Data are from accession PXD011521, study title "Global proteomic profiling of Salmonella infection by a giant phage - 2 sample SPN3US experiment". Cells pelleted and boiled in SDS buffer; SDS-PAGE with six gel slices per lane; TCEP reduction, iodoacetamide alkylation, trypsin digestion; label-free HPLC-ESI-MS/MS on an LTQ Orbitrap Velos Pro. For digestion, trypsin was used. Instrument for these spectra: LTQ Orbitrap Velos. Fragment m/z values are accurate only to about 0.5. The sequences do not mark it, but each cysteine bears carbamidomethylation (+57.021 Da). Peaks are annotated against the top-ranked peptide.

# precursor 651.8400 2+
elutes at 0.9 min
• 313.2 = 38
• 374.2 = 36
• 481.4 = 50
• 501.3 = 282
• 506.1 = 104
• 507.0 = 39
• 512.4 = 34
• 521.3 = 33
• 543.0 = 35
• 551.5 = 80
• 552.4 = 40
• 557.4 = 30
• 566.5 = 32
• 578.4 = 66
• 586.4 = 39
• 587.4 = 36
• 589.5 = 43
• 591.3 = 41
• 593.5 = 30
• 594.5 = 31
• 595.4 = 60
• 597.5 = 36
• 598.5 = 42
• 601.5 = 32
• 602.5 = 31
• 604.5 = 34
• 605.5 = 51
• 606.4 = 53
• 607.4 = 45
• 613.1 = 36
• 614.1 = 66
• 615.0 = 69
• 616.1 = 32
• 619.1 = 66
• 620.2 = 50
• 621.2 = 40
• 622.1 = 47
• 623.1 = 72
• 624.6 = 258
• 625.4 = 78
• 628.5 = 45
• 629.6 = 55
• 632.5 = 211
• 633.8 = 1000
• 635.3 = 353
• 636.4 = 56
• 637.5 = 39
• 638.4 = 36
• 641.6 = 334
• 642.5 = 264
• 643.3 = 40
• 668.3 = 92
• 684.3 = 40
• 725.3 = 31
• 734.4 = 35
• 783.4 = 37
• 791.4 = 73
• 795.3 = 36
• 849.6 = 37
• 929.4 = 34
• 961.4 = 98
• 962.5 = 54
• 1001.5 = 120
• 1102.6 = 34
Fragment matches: {"y4": 374.2, "y5 +F": 521.3, "y6 +G": 578.4, "y7 +G": 635.3, "y8 +V": 734.4, "y9 +G": 791.4, "y11 +PL": 1001.5, "y11^2+": 501.3, "y12 +T": 1102.6, "b5": 512.4, "b7 +GV": 668.3, "b8 +G": 725.3, "b10 +GF": 929.4, "y7 isotope": 636.4}
Shortlist:
1. (ac)-ASTPLGVGGFGAAR, fairly high
Mods: acetylation on the N-terminus
Precursor error: -5.6 ppm
Backbone bonds with an ion: 8 of 13
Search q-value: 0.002